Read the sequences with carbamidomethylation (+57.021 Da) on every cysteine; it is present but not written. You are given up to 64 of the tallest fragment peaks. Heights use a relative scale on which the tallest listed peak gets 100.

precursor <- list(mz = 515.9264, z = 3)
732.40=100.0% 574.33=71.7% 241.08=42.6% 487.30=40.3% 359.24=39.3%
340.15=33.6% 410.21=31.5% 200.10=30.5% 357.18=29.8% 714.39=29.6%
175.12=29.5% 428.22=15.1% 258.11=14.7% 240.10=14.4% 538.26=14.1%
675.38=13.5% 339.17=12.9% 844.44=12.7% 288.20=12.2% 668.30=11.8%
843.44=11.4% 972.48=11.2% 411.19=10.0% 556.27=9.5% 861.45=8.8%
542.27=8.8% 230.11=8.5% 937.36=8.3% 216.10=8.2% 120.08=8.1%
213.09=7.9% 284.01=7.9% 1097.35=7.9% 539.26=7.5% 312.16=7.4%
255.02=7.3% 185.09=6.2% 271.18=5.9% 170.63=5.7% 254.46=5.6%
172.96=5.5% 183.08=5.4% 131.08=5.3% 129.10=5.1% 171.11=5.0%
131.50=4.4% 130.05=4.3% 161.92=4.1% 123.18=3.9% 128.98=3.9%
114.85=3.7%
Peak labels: 175.12 y1 +R | 288.20 y2 +L | 359.24 y3 +A | 487.30 y4 +Q | 574.33 y5 +S | 675.38 y6 +T | 732.40 y7 +G | 861.45 y8 +E | 258.11 b2 +QE | 357.18 b3 +V | 428.22 b4 +A | 556.27 b5 +Q | 271.18 y2-NH3 | 714.39 y7-H2O | 843.44 y8-H2O | 972.48 y9-H2O | 240.10 b2-H2O | 241.08 b2-NH3 | 339.17 b3-H2O | 340.15 b3-NH3 | 410.21 b4-H2O | 411.19 b4-NH3 | 538.26 b5-H2O | 539.26 b5-NH3 | 230.11 a2 | 171.11 internal VA | 200.10 internal AQ | 216.10 internal SQ
Plausible peptides: {"QEVAQEEGTSQALR": "99%"}
PTMs: none | Monoisotopic mass: 1544.7431 Da | Precursor error: +9.2 ppm | Intensity explained: 81% | Cleavages seen: 12 of 13 | Protein: Centrosomal protein of 85 kDa (CEP85, Q6P2H3) | Location: 602-615 | Protein's organism: Homo sapiens | Observed mass: 1544.757 Da

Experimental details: In terms of species, the sample is from Homo sapiens. Fragmented by HCD.